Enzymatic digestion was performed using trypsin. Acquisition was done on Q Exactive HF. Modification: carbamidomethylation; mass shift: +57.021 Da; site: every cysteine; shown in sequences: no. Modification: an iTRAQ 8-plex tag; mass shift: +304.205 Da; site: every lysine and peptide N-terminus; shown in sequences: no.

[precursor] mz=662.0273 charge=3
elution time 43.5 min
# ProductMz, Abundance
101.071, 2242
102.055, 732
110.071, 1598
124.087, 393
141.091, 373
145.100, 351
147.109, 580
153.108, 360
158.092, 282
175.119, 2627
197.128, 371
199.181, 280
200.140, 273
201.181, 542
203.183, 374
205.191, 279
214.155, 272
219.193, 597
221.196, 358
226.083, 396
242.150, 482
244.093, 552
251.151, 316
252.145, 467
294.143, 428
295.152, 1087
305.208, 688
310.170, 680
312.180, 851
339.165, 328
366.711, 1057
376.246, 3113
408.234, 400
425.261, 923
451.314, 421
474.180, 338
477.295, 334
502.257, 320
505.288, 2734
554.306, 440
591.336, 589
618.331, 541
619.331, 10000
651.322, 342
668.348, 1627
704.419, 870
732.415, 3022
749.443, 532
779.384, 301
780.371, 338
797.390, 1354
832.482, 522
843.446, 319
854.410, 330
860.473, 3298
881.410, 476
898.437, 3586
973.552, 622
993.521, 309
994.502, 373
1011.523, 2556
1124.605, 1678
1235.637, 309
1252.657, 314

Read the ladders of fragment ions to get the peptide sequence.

Precursor at m/z 662.0273 and 3+, hence neutral mass 1983.060 Da.

The y-ion series, read from the C-terminus, with a start of 19.018 (water plus a proton):
y1 175.119: +156.101 = R
y2 312.180: +137.061 = H
y3 425.261: +113.081 = L/I
y4 554.306: +129.045 = E
y5 668.348: +114.042 = N
y6 797.390: +129.042 = E
y7 898.437: +101.047 = T
y8 1011.523: +113.086 = L/I
y9 1124.605: +113.082 = L/I
y10 1252.657: +128.052 = Q
Remainder from the last y ion to MH+: 731.41 = residues not identified by this step

b ladder, read from the N-terminal end, beginning with a proton (1.007):
b1 376.246: +375.239 = A with the terminal +304.21
b2 505.288: +129.042 = E
b3 619.331: +114.043 = N
b4 732.415: +113.084 = L/I
b5 860.473: +128.058 = Q
b6 973.552: +113.079 = L/I

Match: AENLQLLTENELHR, calculated mass 1983.069 Da. These steps cannot tell L from I.

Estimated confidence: secure, 99%
Peak labels: imm(Q) (101.071) | imm(E) (102.055) | imm(H) (110.071) | y1-NH3 (158.092) | y1 (175.119) | int LQ-CO (214.155) | int EN-H2O (226.083) | int LQ (242.150) | int EN (244.093) | int LH (251.151) | y2-NH3 (295.152) | y2 (312.180) | b1 (376.246) | y3-NH3 (408.234) | y3 (425.261) | int TENE (474.180) | a2 (477.295) | b2 (505.288) | y4 (554.306) | a3 (591.336) | y10-NH3^2+ (618.331) | b3 (619.331) | y5-NH3 (651.322) | y5 (668.348) | a4 (704.419) | b4 (732.415) | y6-H2O (779.384) | y6-NH3 (780.371) | y6 (797.390) | a5 (832.482) | b5-NH3 (843.446) | b5 (860.473) | y7-NH3 (881.410) | y7 (898.437) | b6 (973.552) | y8-H2O (993.521) | y8-NH3 (994.502) | y8 (1011.523) | y9 (1124.605) | y10-NH3 (1235.637) | y10 (1252.657)